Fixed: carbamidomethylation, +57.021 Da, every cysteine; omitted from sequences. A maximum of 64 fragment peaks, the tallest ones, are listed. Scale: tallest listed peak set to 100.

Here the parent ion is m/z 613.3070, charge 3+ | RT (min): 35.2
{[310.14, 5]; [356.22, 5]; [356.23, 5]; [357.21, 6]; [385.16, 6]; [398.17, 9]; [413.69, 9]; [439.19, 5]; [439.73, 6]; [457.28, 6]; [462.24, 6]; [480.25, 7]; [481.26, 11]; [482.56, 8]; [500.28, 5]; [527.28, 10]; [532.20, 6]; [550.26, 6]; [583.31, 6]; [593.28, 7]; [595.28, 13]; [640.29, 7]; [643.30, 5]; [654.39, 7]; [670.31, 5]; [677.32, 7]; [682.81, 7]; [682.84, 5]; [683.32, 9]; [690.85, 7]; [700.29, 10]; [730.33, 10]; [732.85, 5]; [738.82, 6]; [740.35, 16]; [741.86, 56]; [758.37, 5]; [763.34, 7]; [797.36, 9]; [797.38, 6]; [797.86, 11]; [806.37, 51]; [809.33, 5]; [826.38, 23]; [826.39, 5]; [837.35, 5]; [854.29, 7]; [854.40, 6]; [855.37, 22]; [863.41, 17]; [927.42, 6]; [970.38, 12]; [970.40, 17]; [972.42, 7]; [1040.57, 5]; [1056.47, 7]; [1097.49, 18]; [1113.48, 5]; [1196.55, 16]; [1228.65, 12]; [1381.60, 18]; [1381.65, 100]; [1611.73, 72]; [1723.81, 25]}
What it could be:
#1 LIETPSVKDEMN[Deamidated]GTFR 40%
Assignments: [(1381.65, "y12"), (1611.73, "y14"), (741.86, "y13^2"), (806.37, "y14^2"), (855.37, "y7"), (970.40, "y8"), (595.28, "y5"), (797.86, "y14-NH3^2"), (527.28, "internal PSVKD"), (797.36, "y14-H2O^2"), (480.25, "y4"), (682.81, "y12-NH3^2"), (854.40, "y15-NH3^2"), (462.24, "y4-H2O"), (837.35, "y7-H2O"), (732.85, "y13-H2O^2"), (356.22, "b3")]

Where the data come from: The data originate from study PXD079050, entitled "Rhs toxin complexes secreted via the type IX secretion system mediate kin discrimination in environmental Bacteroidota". The sample comes from Chryseobacterium nematophagum. Protease used: trypsin. Data acquired on timsTOF HT.